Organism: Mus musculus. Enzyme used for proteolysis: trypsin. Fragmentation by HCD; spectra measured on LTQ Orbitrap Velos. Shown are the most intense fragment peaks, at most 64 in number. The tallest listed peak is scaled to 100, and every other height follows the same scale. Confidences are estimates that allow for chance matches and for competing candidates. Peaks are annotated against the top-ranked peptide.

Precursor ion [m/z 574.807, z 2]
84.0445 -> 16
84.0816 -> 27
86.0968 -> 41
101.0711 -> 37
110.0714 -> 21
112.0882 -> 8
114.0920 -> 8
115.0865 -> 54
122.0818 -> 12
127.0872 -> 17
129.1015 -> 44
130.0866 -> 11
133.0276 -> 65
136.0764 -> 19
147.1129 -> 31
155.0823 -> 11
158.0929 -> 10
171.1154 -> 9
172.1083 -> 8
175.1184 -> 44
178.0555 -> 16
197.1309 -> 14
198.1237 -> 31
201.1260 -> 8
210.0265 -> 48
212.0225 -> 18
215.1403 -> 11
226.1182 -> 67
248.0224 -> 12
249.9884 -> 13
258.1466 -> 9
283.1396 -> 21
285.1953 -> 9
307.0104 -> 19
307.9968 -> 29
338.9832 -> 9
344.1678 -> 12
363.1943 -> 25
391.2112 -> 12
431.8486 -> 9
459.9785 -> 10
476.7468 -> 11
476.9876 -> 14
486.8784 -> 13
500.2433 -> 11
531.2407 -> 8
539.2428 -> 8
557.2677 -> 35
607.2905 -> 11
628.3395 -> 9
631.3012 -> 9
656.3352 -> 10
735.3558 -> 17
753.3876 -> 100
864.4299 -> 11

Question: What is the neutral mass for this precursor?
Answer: 1147.599 Da, from (m/z − 1.00728) × 2.

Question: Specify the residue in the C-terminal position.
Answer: K, that is, lysine.

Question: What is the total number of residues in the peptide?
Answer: 11 residues in total.

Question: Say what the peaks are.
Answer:
ion	m/z
y1	147.1129
y4	500.2433
y5	557.2677
y6	656.3352
y7	753.3876
b2	171.1154
y1-H2O	129.1015
y1-NH3	130.0866
y2-H2O	258.1466
y8-NH3	864.4299
int GPQ	283.1396
int PVGH	391.2112
int PVGHSE	607.2905
imm E-H2O	84.0445
imm K-NH3	84.0816
imm L/I	86.0968
imm Q	101.0711
imm H	110.0714

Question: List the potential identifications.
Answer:
1. LGPQPVGHSEK, probability 99%

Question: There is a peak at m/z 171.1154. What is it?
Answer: m/z 171.1154 is assigned as b2, that is, the first 2 residues (LG), charge 1+.

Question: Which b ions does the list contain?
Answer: b2.

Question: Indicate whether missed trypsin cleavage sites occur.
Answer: Zero missed sites.

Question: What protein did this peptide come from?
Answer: Jouberin (Ahi1, Q8K3E5), residues 1006 to 1016.